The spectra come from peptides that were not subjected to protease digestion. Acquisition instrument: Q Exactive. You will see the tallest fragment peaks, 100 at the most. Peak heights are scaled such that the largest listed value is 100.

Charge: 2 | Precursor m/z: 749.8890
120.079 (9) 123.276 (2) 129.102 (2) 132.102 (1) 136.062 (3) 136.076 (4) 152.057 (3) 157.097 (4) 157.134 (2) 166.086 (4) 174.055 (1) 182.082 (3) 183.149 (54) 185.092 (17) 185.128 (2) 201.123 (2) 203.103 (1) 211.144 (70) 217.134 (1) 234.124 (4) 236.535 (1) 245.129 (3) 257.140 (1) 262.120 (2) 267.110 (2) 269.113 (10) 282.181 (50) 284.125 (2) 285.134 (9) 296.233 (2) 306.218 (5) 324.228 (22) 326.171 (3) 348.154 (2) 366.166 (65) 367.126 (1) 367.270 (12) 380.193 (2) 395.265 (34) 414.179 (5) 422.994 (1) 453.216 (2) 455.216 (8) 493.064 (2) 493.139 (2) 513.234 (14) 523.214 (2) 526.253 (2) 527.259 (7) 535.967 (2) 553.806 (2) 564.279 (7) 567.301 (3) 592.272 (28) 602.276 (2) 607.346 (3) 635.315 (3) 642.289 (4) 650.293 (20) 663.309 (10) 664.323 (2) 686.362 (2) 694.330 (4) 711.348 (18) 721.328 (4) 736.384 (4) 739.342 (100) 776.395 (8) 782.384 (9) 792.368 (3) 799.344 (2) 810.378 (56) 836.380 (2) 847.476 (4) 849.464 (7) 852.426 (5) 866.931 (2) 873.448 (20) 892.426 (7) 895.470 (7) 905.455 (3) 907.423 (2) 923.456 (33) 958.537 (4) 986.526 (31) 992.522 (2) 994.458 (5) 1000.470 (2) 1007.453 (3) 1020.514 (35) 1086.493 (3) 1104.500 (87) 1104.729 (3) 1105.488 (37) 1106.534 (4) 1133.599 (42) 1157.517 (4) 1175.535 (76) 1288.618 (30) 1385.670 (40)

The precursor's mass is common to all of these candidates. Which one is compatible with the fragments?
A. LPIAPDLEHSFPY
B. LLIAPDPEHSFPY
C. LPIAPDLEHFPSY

Option C, LPIAPDLEHFPSY.

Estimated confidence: near certain, 99%
Fragment matches:
| m/z | ion |
|---|---|
| 739.34 | internal PDLEHF |
| 1104.50 | y9 |
| 1175.54 | y10 |
| 211.14 | b2 |
| 366.17 | y3 |
| 183.15 | a2 |
| 282.18 | internal PIA |
| 1133.60 | b10 |
| 1385.67 | y12 |
| 395.27 | b4 |
| 986.53 | b9 |
| 1288.62 | y11 |
| 592.27 | internal PDLEH |
| 324.23 | b3 |
| 650.29 | y5 |
| 185.09 | internal PS |
| 513.23 | y4 |
| 367.27 | a4 |
| 269.11 | y2 |
| 120.08 | imm F |
| 285.13 | internal HF |
| 455.22 | internal PDLE |
| 892.43 | y7 |
| 849.46 | b8 |
| 527.26 | internal LEHF |
| 306.22 | b3-H2O |
| 414.18 | internal EHF |
| 1157.52 | y10-H2O |
| 958.54 | a9 |
| 136.08 | imm Y |
| 157.10 | internal PS-CO |
| 182.08 | y1 |
| 326.17 | internal PDL |
| 607.35 | b6 |
| 1007.45 | y8 |
| 1086.49 | y9-H2O |
| 567.30 | b10++ |
| 245.13 | internal FP |
| 296.23 | a3 |
| 185.13 | internal IA |
| 157.13 | internal IA-CO |
| 380.19 | internal LEH |
| 348.15 | y3-H2O |
| 284.13 | internal APD |
| 267.11 | internal EH |
| 217.13 | internal FP-CO |
| 257.14 | internal HF-CO |